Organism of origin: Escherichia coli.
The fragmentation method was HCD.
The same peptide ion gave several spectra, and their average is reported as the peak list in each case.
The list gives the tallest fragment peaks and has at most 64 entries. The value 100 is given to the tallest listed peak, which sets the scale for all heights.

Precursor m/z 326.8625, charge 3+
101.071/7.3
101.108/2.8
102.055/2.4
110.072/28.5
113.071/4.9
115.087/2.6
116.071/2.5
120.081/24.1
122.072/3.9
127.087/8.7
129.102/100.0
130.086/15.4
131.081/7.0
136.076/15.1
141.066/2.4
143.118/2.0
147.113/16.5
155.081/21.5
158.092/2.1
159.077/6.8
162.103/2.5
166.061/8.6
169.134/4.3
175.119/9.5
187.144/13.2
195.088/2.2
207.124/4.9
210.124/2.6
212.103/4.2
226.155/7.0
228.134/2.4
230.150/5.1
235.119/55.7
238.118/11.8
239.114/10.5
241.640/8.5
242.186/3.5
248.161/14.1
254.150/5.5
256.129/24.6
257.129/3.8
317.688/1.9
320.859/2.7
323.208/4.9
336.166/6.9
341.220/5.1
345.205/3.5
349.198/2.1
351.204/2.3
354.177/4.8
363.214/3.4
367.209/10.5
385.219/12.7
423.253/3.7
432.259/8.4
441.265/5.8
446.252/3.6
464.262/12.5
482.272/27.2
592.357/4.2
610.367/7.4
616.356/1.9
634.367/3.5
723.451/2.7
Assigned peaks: y1+ +K = 147.113, y2+ +T = 248.161, y3+ +H = 385.219, y4+ +P = 482.272, y4++ = 241.640, y5+ +K = 610.367, y6+ +I = 723.451, y8++ +GT = 441.265, b2+ +PG = 155.081, b3+ +T = 256.129, y1-H2O+ = 129.102, y1-NH3+ = 130.086, y2-H2O+ = 230.150, y2-NH3++ = 116.071, y3-H2O+ = 367.209, y4-H2O+ = 464.262, y5-H2O+ = 592.357, y8-H2O++ = 432.259, b3-H2O+ = 238.118, b4-H2O+ = 351.204, a2+ = 127.087, a3+ = 228.134, prec-H2O+++ = 320.859, internal GT-CO = 131.081, internal GT-H2O = 141.066, internal GT = 159.077, internal PH-CO = 207.124, internal KP = 226.155, internal PH = 235.119, internal HT = 239.114, internal IK = 242.186, internal PHT = 336.166, internal KPH = 363.214, immonium K = 101.108, immonium H = 110.072, b3+ 13C = 257.129
Peptide candidates:
1. PGTIKPHTK | very high
PTMs: none
Elemental formula: C44H75N13O12